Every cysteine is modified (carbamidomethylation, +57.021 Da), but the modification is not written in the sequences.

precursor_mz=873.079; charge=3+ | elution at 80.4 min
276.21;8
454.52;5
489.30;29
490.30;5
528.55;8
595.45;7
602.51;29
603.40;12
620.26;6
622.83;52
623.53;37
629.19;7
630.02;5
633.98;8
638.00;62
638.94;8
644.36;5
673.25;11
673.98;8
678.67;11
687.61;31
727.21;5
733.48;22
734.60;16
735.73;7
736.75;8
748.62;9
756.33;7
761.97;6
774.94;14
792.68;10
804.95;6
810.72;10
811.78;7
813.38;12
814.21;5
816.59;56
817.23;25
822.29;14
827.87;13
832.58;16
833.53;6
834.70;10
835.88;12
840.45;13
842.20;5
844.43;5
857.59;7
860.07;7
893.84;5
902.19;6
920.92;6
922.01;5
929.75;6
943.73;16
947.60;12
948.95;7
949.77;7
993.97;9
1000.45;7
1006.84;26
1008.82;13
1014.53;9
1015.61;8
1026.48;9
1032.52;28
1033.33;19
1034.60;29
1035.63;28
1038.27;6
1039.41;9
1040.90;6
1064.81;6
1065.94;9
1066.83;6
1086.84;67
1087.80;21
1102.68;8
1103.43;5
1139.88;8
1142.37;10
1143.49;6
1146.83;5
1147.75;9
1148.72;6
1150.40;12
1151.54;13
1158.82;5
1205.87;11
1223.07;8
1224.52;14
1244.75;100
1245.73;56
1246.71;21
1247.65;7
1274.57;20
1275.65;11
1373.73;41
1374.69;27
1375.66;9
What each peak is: y3+ = 489.30, y4+ = 602.51, y5+ = 733.48, y6+ = 832.58, y7+ = 947.60, y8+ = 1034.60, y9+ = 1147.75, y10+ = 1244.75, y10++ = 622.83, y13++ = 813.38, y17++ = 1006.84, y18++ = 1086.84, b11+ = 1274.57, b11++ = 638.00, b12+ = 1373.73, b12++ = 687.61, b14++ = 792.68, b15++ = 835.88, b18++ = 1008.82, y3+ isotope = 490.30, y4+ isotope = 603.40, y6+ isotope = 833.53, y9+ isotope = 1148.72, y10+ isotope = 1245.73, b11+ isotope = 1275.65, b12+ isotope = 1374.69
Putative peptide: VAFQCDGTIMEVPISDVMIWQR with a sodium ion in place of a proton (+21.982 Da); the site is not settled
Estimated confidence: 90%
Protein: Uncharacterized protein (30M24.380, Q586P5)
Location: 920-941
Measured neutral mass: 2616.215 Da

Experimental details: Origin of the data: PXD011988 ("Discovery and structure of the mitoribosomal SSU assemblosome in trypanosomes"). The sample comes from Trypanosoma brucei brucei TREU927. Experimental condition: strain: TREU927; material: affinity-purified mitoribosomal small subunit assembly intermediate. The peptides result from digestion with trypsin. Instrument used: LTQ Orbitrap Elite. Low-resolution MS/MS; allow 0.5 m/z on fragment masses.